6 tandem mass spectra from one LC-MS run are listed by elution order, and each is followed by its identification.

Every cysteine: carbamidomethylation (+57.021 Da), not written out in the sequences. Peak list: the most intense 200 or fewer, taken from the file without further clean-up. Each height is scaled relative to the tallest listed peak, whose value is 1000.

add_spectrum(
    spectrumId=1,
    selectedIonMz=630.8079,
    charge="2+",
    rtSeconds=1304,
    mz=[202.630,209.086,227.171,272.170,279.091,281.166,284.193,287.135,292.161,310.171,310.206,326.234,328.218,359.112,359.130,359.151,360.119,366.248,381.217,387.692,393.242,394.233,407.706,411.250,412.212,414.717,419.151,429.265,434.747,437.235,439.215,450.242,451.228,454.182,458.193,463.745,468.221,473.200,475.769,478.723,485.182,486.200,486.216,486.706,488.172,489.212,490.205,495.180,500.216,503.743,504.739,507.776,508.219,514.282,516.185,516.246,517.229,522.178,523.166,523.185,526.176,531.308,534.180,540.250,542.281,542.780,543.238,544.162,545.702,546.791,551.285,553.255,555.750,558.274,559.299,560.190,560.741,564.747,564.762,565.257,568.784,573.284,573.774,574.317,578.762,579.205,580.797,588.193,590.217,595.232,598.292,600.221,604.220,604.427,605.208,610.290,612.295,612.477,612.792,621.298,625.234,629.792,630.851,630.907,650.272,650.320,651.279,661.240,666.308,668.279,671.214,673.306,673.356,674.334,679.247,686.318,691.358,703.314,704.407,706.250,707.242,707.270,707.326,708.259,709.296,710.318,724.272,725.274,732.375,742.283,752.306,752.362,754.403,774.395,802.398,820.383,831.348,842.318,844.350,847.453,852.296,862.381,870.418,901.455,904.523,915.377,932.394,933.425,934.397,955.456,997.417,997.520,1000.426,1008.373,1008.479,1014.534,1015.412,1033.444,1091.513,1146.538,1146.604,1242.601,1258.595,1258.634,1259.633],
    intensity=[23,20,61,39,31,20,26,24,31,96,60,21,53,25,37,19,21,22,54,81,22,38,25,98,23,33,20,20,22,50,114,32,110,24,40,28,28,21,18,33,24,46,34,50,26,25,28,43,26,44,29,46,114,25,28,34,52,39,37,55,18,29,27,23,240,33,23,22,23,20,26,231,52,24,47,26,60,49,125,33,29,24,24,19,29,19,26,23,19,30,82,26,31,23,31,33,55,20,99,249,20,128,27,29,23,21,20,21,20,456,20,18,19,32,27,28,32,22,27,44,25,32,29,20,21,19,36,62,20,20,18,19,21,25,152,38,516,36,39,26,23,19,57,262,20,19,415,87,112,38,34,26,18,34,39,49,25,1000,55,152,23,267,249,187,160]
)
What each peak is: 310.171 = y2 | 439.215 = y3 | 553.255 = y4 | 668.279 = y5 | 831.348 = y6 | 932.394 = y7 | 1033.444 = y8 | 517.229 = y8++ | 1146.538 = y9 | 573.774 = y9++ | 227.171 = b2 | 328.218 = b3 | 429.265 = b4 | 292.161 = y2-H2O | 650.272 = y5-H2O | 915.377 = y7-NH3 | 458.193 = y7-NH3++ | 1015.412 = y8-H2O | 508.219 = y8-H2O++ | 564.762 = y9-H2O++ | 565.257 = y9-NH3++ | 310.206 = b3-H2O | 411.250 = b4-H2O | 574.317 = b5-H2O | 933.425 = b8-NH3 | 621.298 = prec-H2O++ | 522.178 = int. YDNE | 523.185 = int. YDNE isotope | 651.279 = y5-H2O isotope
Peptide call: ILTTYDNEYK as its M+1 isotope - 99%
Elemental formula: C57H86N12O20
Cleavages seen: 8 of 9

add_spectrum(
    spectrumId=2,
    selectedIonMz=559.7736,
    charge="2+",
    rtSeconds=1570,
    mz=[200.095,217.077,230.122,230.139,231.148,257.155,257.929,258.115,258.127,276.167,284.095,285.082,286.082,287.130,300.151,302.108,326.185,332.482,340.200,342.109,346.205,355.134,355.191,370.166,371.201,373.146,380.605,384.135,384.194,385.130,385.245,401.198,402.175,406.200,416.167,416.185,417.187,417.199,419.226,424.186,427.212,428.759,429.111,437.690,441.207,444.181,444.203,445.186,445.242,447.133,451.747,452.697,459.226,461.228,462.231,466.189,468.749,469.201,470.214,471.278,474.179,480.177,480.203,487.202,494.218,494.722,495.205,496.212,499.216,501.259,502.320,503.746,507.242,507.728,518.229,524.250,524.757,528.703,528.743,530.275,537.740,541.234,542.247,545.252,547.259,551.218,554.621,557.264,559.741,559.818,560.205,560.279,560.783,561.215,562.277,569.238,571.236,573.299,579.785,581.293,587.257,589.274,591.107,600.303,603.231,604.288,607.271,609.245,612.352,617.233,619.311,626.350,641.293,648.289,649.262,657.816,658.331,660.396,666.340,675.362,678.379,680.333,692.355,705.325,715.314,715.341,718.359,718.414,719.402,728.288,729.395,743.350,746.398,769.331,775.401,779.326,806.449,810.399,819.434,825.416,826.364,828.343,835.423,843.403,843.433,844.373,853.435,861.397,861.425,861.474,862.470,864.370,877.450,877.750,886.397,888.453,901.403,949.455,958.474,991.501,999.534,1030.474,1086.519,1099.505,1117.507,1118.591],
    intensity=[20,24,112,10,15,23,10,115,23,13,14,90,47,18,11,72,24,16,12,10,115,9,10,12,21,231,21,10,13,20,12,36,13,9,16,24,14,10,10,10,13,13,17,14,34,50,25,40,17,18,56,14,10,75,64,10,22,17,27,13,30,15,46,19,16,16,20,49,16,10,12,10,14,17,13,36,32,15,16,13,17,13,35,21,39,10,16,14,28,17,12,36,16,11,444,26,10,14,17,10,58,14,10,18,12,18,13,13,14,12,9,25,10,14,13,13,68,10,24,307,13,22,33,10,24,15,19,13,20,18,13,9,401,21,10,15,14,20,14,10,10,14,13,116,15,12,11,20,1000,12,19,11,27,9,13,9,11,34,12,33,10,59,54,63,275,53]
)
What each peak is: 346.205 = y3 | 461.228 = y4 | 562.277 = y5 | 675.362 = y6 | 746.398 = y7 | 861.425 = y8 | 524.250 = y9++ | 258.127 = b2 | 373.146 = b3 | 444.181 = b4 | 557.264 = b5 | 844.373 = b8 | 444.203 = y4-NH3 | 545.252 = y5-NH3 | 658.331 = y6-NH3 | 843.403 = y8-H2O | 1030.474 = y9-NH3 | 355.134 = b3-H2O | 826.364 = b8-H2O | 230.122 = a2 | 217.077 = int. TD | 300.151 = int. DAL | 302.108 = int. WD | 401.198 = int. DALT
Peptide call: AWDALTDAQK - 99%
Elemental formula: C49H75N13O17
Mass error: -6.9 ppm
Cleavages seen: 8 of 9

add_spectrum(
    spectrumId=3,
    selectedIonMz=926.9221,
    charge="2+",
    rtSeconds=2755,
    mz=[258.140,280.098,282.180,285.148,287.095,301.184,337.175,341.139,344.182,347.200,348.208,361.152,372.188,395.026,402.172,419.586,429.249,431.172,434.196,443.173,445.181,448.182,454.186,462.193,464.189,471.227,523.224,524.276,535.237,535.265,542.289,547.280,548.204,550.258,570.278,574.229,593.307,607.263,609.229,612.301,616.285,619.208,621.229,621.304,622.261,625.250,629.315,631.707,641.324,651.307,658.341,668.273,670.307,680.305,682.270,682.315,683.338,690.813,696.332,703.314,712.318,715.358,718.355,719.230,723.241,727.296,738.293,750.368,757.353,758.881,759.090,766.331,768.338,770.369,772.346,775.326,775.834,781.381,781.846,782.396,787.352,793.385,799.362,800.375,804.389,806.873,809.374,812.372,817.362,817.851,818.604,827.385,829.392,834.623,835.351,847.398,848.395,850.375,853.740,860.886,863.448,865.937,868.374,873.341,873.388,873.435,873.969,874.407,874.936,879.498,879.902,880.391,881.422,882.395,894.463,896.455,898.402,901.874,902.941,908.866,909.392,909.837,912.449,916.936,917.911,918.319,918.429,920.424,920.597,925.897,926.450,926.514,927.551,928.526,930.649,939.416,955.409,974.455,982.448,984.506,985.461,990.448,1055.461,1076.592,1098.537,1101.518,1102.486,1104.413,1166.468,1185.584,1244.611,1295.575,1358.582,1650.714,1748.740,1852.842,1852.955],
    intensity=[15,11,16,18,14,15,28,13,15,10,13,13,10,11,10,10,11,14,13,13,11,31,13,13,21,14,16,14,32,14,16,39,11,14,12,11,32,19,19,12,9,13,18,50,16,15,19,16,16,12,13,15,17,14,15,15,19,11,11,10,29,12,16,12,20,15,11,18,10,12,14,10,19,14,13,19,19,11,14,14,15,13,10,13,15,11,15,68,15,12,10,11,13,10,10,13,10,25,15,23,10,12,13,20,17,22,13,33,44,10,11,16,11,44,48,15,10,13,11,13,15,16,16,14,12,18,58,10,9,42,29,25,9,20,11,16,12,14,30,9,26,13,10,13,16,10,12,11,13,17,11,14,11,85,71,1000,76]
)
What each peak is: 570.278 = y5 | 641.324 = y6 | 770.369 = y7 | 985.461 = y9 | 1098.537 = y10 | 1185.584 = y11 | 812.372 = y15++ | 361.152 = b4 | 448.182 = b5 | 668.273 = b7 | 868.374 = b9 | 955.409 = b10 | 775.326 = b15++ | 1650.714 = b16 | 882.395 = b17++ | 850.375 = b9-H2O | 766.331 = b15-H2O++ | 873.388 = b17-H2O++ | 917.911 = prec-H2O++ | 1852.842 = prec | 775.834 = b15++ isotope
Peptide call: TGAMSYGSISQEAHETLA - 90%
Elemental formula: C77H121N21O30S
Mass error: -0.7 ppm
Cleavages seen: 13 of 17

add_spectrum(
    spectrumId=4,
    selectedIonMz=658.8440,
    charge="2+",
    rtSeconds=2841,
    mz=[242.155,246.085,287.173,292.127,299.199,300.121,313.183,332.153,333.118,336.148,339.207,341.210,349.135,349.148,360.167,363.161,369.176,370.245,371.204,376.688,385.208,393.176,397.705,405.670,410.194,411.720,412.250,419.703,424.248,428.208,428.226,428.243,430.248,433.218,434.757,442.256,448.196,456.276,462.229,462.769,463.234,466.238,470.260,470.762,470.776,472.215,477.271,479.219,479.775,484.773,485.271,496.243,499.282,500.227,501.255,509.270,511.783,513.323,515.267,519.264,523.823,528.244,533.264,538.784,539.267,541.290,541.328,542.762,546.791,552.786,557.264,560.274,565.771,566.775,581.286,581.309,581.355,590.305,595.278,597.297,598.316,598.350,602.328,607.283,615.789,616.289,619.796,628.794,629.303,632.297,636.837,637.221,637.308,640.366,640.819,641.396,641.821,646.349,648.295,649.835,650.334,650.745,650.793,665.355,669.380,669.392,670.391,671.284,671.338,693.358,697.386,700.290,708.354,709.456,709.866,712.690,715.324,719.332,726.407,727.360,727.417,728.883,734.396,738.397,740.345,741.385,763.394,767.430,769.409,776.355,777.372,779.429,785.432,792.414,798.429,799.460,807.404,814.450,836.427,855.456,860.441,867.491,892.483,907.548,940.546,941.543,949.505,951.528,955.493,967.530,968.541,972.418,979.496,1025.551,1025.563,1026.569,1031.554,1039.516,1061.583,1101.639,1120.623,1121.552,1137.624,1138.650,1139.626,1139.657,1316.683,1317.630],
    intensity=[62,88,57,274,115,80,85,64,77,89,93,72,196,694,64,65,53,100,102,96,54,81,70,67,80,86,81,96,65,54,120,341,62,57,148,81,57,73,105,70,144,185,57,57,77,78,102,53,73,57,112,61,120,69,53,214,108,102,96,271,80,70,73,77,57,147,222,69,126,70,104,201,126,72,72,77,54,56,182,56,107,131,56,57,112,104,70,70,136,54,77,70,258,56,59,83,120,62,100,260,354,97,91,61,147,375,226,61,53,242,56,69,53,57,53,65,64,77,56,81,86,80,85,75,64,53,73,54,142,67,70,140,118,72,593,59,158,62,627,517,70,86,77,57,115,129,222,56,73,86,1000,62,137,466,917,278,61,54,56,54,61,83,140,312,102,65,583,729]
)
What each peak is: 292.127 = y2 | 349.148 = y3 | 462.229 = y4 | 519.264 = y5 | 648.295 = y6 | 719.332 = y7 | 776.355 = y8 | 428.243 = b4 | 541.328 = b5 | 598.350 = b6 | 669.392 = b7 | 798.429 = b8 | 855.456 = b9 | 428.226 = b9++ | 968.541 = b10 | 484.773 = b10++ | 1025.563 = b11 | 1138.650 = b12 | 1120.623 = b12-H2O | 641.396 = a7 | 649.835 = prec-H2O++ | 650.334 = prec-NH3++ | 1316.683 = prec | 670.391 = b7 isotope | 1026.569 = b11 isotope | 1139.657 = b12 isotope
Peptide call: KAVELGAEGIGLC - 99%
Elemental formula: C56H97N15O19S
Mass error: -5.4 ppm
Cleavages seen: 9 of 12

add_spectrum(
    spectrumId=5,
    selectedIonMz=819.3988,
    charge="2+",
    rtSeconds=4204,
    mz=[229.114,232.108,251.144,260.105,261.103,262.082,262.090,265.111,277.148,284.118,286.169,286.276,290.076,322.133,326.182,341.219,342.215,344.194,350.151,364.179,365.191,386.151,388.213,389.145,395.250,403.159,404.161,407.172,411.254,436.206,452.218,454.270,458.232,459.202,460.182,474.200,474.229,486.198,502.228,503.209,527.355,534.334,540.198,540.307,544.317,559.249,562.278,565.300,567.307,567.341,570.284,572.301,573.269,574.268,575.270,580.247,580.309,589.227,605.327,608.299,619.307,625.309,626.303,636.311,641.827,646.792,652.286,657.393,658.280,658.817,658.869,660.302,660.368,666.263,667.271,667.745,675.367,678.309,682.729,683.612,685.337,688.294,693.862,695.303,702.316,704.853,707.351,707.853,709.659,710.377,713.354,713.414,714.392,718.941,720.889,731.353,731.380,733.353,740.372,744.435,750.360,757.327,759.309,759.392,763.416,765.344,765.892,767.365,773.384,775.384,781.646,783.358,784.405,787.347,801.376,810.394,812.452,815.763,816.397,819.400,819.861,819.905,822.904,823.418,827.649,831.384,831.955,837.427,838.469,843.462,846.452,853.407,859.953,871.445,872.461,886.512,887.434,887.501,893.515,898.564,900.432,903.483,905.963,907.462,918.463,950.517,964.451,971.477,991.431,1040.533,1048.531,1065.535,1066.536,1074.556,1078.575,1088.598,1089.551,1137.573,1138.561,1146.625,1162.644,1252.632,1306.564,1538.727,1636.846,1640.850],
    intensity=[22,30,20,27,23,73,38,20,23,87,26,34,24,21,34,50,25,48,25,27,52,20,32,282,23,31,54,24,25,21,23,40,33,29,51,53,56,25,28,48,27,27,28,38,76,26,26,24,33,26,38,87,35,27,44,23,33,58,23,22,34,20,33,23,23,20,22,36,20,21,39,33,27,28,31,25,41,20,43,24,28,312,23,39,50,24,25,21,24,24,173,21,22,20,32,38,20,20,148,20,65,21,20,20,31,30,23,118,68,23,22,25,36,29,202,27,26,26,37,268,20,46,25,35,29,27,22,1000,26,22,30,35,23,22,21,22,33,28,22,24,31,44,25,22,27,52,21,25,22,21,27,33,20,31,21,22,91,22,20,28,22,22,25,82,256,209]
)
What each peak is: 740.372 = y7 | 837.427 = y8 | 950.517 = y9 | 1065.535 = y10 | 1538.727 = y14 | 260.105 = b2 | 389.145 = b3 | 502.228 = b4 | 573.269 = b5 | 688.294 = b6 | 801.376 = b7 | 625.309 = y6-H2O | 232.108 = a2 | 660.302 = a6 | 773.384 = a7 | 810.394 = prec-H2O++ | 819.400 = prec++ | 474.200 = int. CELA | 574.268 = b5 isotope | 819.905 = prec++ isotope | 1066.536 = y10 isotope
Peptide call: VCELADIPPVLHMGS - 99%
Elemental formula: C71H116N18O22S2
Mass error: -7.5 ppm
Cleavages seen: 8 of 14

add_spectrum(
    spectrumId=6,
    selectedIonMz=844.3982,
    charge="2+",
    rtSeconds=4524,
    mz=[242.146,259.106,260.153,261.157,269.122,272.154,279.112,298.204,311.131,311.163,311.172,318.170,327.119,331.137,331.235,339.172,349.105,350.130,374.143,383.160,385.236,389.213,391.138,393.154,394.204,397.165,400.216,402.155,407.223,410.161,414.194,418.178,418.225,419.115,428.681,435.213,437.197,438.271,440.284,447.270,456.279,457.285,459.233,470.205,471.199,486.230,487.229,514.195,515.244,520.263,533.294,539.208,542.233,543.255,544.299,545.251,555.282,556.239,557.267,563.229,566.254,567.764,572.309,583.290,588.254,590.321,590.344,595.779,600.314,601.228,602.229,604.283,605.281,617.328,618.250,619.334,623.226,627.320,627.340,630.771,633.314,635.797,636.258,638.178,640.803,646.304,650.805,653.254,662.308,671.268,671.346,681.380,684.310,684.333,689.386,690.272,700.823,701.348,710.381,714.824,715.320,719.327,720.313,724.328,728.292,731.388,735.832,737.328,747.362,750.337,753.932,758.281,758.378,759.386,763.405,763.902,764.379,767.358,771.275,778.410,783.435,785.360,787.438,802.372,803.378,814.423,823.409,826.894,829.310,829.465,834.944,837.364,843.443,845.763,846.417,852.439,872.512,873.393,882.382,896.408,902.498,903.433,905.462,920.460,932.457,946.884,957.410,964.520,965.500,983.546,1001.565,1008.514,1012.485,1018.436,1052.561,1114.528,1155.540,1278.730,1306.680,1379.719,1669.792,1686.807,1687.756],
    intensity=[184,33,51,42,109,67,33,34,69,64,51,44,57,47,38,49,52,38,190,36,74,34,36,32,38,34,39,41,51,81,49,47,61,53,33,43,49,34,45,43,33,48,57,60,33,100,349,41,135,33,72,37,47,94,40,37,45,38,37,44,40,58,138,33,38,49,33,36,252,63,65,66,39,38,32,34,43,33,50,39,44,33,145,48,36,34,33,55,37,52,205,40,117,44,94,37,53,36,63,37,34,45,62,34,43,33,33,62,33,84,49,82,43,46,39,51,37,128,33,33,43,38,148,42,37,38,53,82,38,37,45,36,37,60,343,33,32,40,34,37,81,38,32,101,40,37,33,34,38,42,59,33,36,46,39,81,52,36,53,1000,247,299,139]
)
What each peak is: 260.153 = y2 | 418.225 = y4 | 604.283 = y6 | 767.358 = y7 | 374.143 = b3 | 487.229 = b4 | 600.314 = b5 | 671.346 = b6 | 758.378 = b7 | 1155.540 = b10 | 242.146 = y2-H2O | 400.216 = y4-H2O | 515.244 = y5-H2O | 470.205 = b4-NH3 | 583.290 = b5-NH3 | 903.433 = b8-H2O | 459.233 = a4
Peptide call: MQNILASYYADGTQL - 99%
Elemental formula: C74H114N18O25S
Mass error: -6.2 ppm
Cleavages seen: 10 of 14

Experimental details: Enzyme used for proteolysis: trypsin.